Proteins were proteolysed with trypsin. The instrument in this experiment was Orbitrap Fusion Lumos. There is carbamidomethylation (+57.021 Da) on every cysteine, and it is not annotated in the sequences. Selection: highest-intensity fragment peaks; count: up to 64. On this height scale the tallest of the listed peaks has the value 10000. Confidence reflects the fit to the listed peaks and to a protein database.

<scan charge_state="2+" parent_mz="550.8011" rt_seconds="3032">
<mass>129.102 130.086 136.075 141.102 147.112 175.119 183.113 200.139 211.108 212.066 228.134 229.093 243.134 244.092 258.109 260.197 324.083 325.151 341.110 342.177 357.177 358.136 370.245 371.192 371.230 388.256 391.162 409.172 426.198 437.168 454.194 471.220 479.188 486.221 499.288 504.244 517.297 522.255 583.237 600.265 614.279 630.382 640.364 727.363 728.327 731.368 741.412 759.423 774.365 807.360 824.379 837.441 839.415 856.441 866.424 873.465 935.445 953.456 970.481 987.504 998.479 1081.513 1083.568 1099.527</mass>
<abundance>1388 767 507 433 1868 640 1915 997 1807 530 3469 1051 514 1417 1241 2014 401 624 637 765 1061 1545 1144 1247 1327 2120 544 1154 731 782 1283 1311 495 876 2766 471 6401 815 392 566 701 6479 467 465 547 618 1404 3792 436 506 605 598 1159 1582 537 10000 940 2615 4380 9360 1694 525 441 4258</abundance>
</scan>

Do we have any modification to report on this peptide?
No, there is none to report.

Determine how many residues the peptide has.
It contains 9 residues.

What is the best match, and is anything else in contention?
INNEIEQLK
Confidence in the match: 99%

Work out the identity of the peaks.
ion	m/z
y1	147.11
y2	260.20
y3	388.26
y4	517.30
y5	630.38
y6	759.42
y7	873.47
y8	987.50
b2	228.13
b3	342.18
b4	471.22
y1-H2O	129.10
y1-NH3	130.09
y3-H2O	370.25
y3-NH3	371.23
y4-H2O	499.29
y6-H2O	741.41
y7-NH3	856.44
y8-NH3	970.48
b2-NH3	211.11
b3-NH3	325.15
b4-NH3	454.19
b7-NH3	824.38
a2	200.14
internal NN	229.09
internal EI	243.13
internal NE	244.09
internal EQ	258.11
internal NEI	357.18
internal NNE	358.14
internal IEQ	371.19
internal NEIE	486.22

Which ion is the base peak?
m/z 873.465, ion y7, the last 7 residues (NEIEQLK), charge 1+.